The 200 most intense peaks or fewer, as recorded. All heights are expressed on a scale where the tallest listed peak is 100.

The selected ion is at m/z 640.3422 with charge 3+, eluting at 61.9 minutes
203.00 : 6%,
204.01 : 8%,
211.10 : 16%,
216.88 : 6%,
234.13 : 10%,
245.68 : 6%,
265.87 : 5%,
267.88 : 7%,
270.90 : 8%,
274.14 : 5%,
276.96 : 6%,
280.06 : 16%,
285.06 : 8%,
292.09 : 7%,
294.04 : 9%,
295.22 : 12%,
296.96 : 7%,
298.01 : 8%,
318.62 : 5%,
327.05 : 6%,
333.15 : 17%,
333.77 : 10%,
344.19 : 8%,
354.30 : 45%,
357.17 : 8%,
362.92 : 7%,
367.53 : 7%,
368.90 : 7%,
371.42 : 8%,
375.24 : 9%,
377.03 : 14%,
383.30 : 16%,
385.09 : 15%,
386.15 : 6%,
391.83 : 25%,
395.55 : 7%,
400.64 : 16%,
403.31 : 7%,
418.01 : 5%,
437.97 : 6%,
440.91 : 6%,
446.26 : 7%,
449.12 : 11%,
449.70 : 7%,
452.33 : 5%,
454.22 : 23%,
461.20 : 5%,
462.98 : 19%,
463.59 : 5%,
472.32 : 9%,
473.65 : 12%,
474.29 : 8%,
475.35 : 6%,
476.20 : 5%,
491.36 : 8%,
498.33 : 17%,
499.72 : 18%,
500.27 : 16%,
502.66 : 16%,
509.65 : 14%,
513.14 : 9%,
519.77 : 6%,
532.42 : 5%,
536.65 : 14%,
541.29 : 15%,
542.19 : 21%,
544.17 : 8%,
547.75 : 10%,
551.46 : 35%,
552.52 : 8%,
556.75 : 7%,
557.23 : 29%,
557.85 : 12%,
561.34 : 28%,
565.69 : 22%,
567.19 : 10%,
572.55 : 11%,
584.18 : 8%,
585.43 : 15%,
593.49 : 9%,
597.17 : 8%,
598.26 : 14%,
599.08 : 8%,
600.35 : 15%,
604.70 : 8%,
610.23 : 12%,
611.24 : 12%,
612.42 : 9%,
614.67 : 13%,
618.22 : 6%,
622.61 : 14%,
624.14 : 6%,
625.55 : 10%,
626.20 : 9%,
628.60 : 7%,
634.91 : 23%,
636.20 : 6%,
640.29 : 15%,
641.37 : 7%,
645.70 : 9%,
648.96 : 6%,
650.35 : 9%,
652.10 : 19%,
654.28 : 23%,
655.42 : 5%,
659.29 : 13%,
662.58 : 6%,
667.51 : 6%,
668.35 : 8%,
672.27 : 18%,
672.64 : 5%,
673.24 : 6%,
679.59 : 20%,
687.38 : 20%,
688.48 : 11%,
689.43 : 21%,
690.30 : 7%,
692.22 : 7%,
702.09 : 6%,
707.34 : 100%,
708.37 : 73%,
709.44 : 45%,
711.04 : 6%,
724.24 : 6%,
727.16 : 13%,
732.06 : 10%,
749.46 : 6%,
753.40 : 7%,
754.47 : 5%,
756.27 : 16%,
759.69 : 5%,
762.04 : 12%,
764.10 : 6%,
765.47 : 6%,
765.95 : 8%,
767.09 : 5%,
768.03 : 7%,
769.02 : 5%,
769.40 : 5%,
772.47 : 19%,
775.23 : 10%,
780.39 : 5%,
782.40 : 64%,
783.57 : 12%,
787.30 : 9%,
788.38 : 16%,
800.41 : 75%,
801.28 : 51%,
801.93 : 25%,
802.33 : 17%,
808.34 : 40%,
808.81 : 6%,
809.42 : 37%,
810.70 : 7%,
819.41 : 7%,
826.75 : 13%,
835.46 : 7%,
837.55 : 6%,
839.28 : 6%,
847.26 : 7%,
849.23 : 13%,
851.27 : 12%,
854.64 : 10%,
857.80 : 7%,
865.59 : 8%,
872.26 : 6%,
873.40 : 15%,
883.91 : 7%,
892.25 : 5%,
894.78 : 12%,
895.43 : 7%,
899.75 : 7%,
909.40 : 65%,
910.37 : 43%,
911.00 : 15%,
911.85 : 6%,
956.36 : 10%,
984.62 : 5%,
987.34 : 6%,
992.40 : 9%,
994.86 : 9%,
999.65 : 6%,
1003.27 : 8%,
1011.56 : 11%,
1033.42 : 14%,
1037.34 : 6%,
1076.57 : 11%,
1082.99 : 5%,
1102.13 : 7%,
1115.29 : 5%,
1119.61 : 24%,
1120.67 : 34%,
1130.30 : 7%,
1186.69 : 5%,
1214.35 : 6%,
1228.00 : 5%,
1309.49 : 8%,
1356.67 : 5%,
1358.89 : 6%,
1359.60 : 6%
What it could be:
* IPSLSSSQPLTTPFTQSK (high, 99%)
Modified residues: none
Precursor error: +0.0 ppm
Matched intensity: 24%
Backbone bonds with an ion: 10 of 17
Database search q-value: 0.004
Precursor neutral mass: 1918.005 Da
Residues whose order the peaks leave open: I1-P2, S3-S5, F14-Q16, S17-K18
Assigned peaks: 234.13 (y2), 610.23 (y5), 707.34 (y6), 354.30 (y6^2), 808.34 (y7), 909.40 (y8), 1119.61 (y10), 211.10 (b2), 498.33 (b5), 672.27 (b7), 800.41 (b8), 449.12 (b9^2), 344.19 (y3-H2O), 551.46 (y10-H2O^2), 654.28 (b7-H2O), 782.40 (b8-H2O), 783.57 (b8-H2O+i), 910.37 (y8+i)

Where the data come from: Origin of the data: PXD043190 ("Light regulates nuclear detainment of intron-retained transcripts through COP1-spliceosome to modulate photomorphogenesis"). The sample derives from Arabidopsis thaliana. Conditions of this sample: genotype: DCS6 overexpression (YFP tag); treatment: immunoprecipitation bait DCS6 (YFP tag). Proteins were cut into peptides with trypsin. MS/MS on Orbitrap Fusion, fragmentation by HCD. Expect fragment mass errors of up to 0.5 m/z.